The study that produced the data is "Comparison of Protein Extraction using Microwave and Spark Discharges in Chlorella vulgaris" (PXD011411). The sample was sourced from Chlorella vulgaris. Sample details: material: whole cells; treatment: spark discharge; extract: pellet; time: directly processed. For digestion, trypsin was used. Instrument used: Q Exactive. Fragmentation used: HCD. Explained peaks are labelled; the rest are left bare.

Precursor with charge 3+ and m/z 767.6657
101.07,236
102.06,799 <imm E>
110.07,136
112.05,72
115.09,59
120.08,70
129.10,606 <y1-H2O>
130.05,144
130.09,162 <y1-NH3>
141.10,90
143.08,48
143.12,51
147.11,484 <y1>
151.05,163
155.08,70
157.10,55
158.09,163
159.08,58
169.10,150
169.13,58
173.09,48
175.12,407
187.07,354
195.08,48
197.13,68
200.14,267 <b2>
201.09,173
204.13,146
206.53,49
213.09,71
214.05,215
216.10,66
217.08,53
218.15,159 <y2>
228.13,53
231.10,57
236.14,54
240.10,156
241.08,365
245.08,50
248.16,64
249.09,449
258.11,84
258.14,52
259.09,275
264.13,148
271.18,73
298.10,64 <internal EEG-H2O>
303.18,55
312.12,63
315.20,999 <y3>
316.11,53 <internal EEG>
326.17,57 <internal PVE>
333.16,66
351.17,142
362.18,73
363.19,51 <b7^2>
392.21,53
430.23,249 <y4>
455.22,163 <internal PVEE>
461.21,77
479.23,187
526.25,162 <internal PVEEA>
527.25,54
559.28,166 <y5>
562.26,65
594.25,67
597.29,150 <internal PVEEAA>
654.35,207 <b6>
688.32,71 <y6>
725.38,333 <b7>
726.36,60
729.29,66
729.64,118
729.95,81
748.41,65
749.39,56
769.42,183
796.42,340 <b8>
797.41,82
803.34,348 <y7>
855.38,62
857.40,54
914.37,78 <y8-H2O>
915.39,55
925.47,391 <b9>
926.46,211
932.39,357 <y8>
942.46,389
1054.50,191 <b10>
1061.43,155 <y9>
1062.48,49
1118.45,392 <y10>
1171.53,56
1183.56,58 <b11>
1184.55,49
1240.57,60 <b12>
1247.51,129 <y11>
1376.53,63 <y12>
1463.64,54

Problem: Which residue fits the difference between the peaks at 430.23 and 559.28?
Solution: Gap: 129.05 | Match: glutamate (E) | Residue mass: 129.04

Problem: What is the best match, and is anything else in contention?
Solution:
1. KAPVEEAAEEEGEEDEEDPAK, probability 0.99